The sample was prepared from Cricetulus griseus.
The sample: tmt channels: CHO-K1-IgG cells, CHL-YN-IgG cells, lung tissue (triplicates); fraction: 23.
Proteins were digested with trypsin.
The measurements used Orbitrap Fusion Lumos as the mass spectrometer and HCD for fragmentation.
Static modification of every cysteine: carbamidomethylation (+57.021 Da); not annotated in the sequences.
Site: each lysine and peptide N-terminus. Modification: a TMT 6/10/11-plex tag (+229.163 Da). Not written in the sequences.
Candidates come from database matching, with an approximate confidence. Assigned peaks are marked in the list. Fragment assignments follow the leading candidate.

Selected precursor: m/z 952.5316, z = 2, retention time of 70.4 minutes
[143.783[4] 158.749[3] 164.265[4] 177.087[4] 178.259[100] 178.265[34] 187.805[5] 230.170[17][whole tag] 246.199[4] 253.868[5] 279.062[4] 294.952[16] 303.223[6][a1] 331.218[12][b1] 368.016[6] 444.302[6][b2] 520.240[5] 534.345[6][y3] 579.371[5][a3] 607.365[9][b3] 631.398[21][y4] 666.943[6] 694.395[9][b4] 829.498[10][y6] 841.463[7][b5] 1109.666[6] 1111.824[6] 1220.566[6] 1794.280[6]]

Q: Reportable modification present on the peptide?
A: No modification to report.

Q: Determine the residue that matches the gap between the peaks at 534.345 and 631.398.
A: Gap 97.053: proline (P), residue mass 97.053.

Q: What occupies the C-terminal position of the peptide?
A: Lysine, K.

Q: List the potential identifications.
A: TLYSFFSPTPTGK, probability 0.99

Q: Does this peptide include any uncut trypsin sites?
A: It has none.

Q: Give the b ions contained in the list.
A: b1, b2, b3, b4 and b5.

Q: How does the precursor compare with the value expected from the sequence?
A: Expected m/z 952.5321; deviation -0.6 ppm.